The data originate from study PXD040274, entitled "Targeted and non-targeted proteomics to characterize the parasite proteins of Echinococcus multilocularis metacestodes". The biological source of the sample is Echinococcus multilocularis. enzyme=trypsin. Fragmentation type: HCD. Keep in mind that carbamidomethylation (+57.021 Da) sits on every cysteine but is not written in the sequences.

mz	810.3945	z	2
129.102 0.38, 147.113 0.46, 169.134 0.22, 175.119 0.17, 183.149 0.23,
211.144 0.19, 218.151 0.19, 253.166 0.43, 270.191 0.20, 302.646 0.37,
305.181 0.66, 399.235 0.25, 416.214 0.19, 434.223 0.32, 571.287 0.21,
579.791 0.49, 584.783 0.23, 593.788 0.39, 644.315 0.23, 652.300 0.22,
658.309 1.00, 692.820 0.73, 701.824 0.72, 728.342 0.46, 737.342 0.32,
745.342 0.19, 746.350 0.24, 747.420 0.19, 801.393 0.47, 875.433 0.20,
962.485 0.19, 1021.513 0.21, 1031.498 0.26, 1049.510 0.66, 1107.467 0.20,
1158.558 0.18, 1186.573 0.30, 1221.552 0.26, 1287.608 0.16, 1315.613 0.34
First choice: IREPMTFSSHESAK (0.99)
Modifications: none
Elemental formula: C69H110N20O23S
Calculated monoisotopic mass: 1618.7773 Da
Precursor error: -1.8 ppm
Backbone bonds with an ion: 9 of 13
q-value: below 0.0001
Residues whose order the peaks leave open: I1-R2, P4-F7
Fragment matches:
y1 +K	147.113
y2 +A	218.151
y3 +S	305.181
y4 +E	434.223
y5 +H	571.287
y6 +S	658.309
y7 +S	745.342
y11	1221.552
b2 +IR	270.191
b3 +E	399.235
b7	875.433
b8 +S	962.485
b9 +S	1049.510
b10 +H	1186.573
b10^2	593.788
b11 +E	1315.613
b12^2 +S	701.824
b13^2 +A	737.342
y1-18	129.102
y4-18	416.214
y10-17	1107.467
b2-17	253.166
b9-18	1031.498
b10-18^2	584.783
b12-18^2	692.820
b13-18^2	728.342
a9	1021.513
a11	1287.608
precursor-18^2	801.393